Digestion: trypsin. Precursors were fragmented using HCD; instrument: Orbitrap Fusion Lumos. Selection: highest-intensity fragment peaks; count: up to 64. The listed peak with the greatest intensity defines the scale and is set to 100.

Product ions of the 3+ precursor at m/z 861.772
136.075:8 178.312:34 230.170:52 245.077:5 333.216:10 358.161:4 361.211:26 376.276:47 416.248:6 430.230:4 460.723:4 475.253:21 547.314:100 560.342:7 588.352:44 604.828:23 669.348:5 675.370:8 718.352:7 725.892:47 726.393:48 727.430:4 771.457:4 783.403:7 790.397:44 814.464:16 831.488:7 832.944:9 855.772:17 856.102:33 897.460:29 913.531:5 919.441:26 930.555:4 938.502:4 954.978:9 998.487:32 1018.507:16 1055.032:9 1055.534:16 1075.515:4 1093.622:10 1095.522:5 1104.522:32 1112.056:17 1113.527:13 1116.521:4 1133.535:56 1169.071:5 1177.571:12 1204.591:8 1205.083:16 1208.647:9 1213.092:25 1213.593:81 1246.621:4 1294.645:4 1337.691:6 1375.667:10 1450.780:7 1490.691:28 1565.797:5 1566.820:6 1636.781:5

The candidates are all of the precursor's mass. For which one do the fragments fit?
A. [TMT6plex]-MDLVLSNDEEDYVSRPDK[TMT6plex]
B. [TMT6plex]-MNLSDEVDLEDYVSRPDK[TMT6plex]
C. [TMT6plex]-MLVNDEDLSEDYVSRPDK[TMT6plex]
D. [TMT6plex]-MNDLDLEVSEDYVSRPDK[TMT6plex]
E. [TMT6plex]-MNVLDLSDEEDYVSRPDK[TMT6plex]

[TMT6plex]-MNLSDEVDLEDYVSRPDK[TMT6plex], labeled B.

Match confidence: firm
What each peak is:
* 136.075 = Y immonium
* 230.170 = tag ion
* 245.077 = internal-DE
* 333.216 = a1
* 358.161 = internal-DLE
* 361.211 = b1
* 376.276 = y1
* 416.248 = y5 2+
* 475.253 = b2
* 547.314 = y7 2+
* 560.342 = a3
* 588.352 = y3
* 604.828 = y8 2+
* 669.348 = y9 2+
* 675.370 = b4
* 725.892 = y10 2+
* 726.393 = y10 2+ iso1
* 727.430 = y4-NH3
* 783.403 = y11 2+
* 790.397 = b5
* 814.464 = y5-NH3
* 831.488 = y5
* 832.944 = y12 2+
* 855.772 = precursor-H2O 3+
* 856.102 = precursor-NH3 3+
* 897.460 = y13 2+
* 913.531 = y6-NH3
* 919.441 = b6
* 930.555 = y6
* 954.978 = y14 2+
* 998.487 = b15 2+
* 1018.507 = b7
* 1055.032 = y16 2+
* 1055.534 = y16 2+ iso1
* 1093.622 = y7
* 1095.522 = b17-H2O 2+
* 1104.522 = b17 2+
* 1112.056 = y17 2+
* 1133.535 = b8
* 1208.647 = y8
* 1246.621 = b9
* 1337.691 = y9
* 1375.667 = b10
* 1450.780 = y10
* 1490.691 = b11
* 1565.797 = y11